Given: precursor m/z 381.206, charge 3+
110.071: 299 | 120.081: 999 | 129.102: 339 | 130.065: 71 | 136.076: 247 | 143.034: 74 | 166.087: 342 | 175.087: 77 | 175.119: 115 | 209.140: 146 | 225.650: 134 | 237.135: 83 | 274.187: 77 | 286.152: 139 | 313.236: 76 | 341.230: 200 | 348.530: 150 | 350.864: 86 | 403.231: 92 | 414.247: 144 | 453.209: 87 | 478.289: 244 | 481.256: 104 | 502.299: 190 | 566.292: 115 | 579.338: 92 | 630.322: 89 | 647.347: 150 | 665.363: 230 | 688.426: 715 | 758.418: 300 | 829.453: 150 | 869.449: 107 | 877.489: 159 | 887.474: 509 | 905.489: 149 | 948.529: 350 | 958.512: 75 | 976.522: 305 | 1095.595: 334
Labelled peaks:
ion	m/z
y1 +F	166.087
b2 +RE	286.152
b3 +K	414.247
b5 +SE	630.322
b6 +K	758.418
b7 +F	905.489
b8 +A	976.522
b7-H2O	887.474
b8-H2O	958.512
a7	877.489
a8	948.529
imm F	120.081
Peptide matches: {"REKSEKFAF": "99%"}
Monoisotopic mass: 1140.5928 Da | Share of listed intensity explained: 43% | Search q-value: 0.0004 | Protein match: Endoplasmin (HSP90B1, P14625) | Position in protein: 70-78
Probable second peptide in the scan: RLAHYIDRV, 3+, precursor 381.55. Ions: y2 274.187, b3 341.230, b4 478.289, y4 502.299, y5 665.363

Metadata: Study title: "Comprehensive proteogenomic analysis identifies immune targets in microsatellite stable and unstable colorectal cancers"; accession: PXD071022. Sample from Homo sapiens. Sample details: material: primary tumor tissue (colon); clinical group: colorectal adenocarcinoma; extract: HLA class I peptides (W6/32 immunoprecipitation). Protease: none. Spectra from Orbitrap Ascend.